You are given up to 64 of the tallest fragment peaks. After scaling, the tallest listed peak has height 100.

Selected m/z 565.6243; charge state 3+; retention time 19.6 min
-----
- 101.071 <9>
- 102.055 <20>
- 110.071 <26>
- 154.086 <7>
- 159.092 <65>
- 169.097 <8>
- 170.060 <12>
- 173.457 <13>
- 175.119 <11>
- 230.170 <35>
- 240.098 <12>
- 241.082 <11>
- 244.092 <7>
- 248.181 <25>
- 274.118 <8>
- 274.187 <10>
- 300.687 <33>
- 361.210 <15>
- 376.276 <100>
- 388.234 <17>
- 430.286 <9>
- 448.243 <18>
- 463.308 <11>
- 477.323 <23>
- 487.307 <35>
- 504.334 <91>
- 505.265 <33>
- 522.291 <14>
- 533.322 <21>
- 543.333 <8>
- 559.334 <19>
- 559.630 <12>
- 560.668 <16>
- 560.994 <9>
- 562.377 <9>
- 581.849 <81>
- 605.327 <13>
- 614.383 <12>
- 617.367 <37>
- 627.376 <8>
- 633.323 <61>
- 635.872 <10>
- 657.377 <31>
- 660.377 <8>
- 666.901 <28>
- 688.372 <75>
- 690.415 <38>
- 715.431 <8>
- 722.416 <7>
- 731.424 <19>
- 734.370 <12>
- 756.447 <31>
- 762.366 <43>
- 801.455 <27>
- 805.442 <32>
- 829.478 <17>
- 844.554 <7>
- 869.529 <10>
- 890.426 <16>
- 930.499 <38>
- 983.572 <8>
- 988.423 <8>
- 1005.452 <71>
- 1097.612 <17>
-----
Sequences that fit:
* (+229.16)-MSGQEQDWQK(+229.16) (prob. 0.99)
PTMs: a TMT 6/10/11-plex tag on the N-terminus and a TMT 6/10/11-plex tag on K10
Formula: C67[13C]8H117N17[15N]2O23S
Residues whose order the peaks leave open: none
Fragment annotation: 376.28 = y1; 504.33 = y2; 1005.45 = b7; 159.09 = Imm-W; 633.32 = b4; 762.37 = b5; 690.42 = y3; 487.31 = y2-NH3; 230.17 = cleaved tag; 505.27 = b3; 805.44 = y4; 102.06 = Imm-E; 448.24 = b2; 890.43 = b6; 361.21 = b1; 605.33 = a4; 734.37 = a5; 101.07 = Imm-Q; 988.42 = b7-NH3; 244.09 = int. QD

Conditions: Source organism: Homo sapiens. Recorded for this sample: material: sperm from semen; clinical group: normal. The proteins had been digested by trypsin. MS instrument: Orbitrap Fusion | fragmentation: HCD.